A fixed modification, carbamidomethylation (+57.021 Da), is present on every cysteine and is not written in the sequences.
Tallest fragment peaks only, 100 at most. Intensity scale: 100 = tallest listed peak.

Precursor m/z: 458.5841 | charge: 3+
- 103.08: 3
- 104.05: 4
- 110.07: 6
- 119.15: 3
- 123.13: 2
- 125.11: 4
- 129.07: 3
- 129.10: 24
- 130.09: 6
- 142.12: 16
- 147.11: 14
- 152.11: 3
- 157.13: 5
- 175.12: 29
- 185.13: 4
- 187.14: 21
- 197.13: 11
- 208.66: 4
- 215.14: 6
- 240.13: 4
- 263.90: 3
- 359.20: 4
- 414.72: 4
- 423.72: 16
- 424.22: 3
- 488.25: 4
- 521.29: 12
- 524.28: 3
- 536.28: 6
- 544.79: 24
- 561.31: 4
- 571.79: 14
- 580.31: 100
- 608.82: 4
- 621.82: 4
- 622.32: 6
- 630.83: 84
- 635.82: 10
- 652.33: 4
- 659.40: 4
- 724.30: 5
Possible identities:
1. LTALEEREKER: secure
Mass error: -0.4 ppm
Matched intensity: 70%
Bonds covered: 7 of 10
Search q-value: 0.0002
Neutral mass: 1372.730 Da
Residues the ladder does not order: R7-E10
Peak annotations: {"y9^2+": 580.31, "y10^2+": 630.83, "y1": 175.12, "y8^2+": 544.79, "a2": 187.14, "y6^2+": 423.72, "y9-NH3^2+": 571.79, "b2-H2O": 197.13, "y10-NH3^2+": 622.32, "b2": 215.14, "y8-NH3^2+": 536.28, "int(AL-CO)": 157.13, "y6-H2O^2+": 414.72, "y7^2+": 488.25, "y5^2+": 359.20, "int(AL)": 185.13, "y10-H2O^2+": 621.82}

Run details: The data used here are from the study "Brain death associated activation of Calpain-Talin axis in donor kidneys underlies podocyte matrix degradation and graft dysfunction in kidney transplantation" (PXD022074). The sample was prepared from Homo sapiens. Conditions of this sample: run type: fraction series; material: kidney cortex biopsy, pooled; fraction: gel slice 05. Cleaved with trypsin. The spectra were recorded on Q Exactive HF.